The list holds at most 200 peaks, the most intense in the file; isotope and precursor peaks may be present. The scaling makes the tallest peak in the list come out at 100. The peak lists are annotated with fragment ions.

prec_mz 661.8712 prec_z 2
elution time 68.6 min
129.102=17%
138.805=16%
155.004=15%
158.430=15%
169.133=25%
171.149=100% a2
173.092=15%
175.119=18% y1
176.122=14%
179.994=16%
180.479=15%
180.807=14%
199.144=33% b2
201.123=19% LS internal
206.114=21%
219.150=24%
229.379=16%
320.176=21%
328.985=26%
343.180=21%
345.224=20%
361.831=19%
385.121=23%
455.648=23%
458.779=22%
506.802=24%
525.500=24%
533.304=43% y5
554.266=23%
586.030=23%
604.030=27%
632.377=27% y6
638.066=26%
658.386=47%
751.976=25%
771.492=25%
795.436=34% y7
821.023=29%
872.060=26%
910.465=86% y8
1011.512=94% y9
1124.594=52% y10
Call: VVLTDYVGTLSR
How sure: near certain
Not ruled out: none in contention
Precursor mass error: +2.8 ppm | Protein: MazF family transcriptional regulator (THSYN_23790, A0A2K8UDW7) | Location: 80-91 | Organism: Candidatus Thiodictyon | Precursor neutral mass: 1321.728 Da | Residues the ladder does not order: G8-S11

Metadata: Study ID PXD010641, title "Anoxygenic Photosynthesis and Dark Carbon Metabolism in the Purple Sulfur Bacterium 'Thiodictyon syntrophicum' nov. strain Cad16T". The material is from Candidatus Thiodictyon syntrophicum str. Cad16. Recorded for this sample: strain: Cad16T; genome: GCA_002813775.1; material: cells from in situ dialysis bag culture; medium: autotrophic Pfennig's medium II; setting: Lake Cadagno chemocline, in situ. Protein digestion was performed with trypsin. The spectra come from Q Exactive, and fragmentation was by HCD.